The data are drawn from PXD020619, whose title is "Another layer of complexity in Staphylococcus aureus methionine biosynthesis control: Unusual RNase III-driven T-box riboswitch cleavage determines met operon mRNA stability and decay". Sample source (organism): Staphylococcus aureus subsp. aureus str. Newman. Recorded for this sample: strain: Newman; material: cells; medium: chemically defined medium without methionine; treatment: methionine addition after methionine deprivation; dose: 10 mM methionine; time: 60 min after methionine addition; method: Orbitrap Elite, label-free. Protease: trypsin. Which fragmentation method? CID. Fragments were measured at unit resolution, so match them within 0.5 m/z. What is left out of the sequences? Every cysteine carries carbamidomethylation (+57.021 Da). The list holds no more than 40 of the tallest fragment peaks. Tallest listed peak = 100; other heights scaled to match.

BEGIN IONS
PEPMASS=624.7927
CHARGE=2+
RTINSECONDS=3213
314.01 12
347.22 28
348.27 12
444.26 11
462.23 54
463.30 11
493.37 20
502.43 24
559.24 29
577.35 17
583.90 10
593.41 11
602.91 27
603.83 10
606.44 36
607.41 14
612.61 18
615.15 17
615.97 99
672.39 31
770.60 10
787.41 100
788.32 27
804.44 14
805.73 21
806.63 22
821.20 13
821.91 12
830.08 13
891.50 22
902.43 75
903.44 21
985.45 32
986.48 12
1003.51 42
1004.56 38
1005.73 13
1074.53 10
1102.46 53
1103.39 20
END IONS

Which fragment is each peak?
347.22 -> y3; 462.23 -> y4; 577.35 -> y5; 804.44 -> y7; 891.50 -> y8; 1004.56 -> y9; 559.24 -> b5; 672.39 -> b6; 787.41 -> b7; 902.43 -> b8; 1003.51 -> b9; 1102.46 -> b10; 444.26 -> y4-H2O; 985.45 -> b9-H2O; 1074.53 -> a10; 615.97 -> precursor-H2O++; 463.30 -> y4 13C; 788.32 -> b7 13C; 903.44 -> b8 13C; 986.48 -> b9-H2O 13C; 1005.73 -> y9 13C; 1103.39 -> b10 13C

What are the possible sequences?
{"M[Oxidation]D[Dehydrated]LSNIDDTVK": "fairly high, 85%"}

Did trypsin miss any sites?
Count: 0.

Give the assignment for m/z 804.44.
The ion at m/z 804.44 is y7, corresponding to the last 7 residues (NIDDTVK), charge 1+.

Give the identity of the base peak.
m/z 787.41 is due to b7, that is, the first 7 residues (MDLSNID), charge 1+.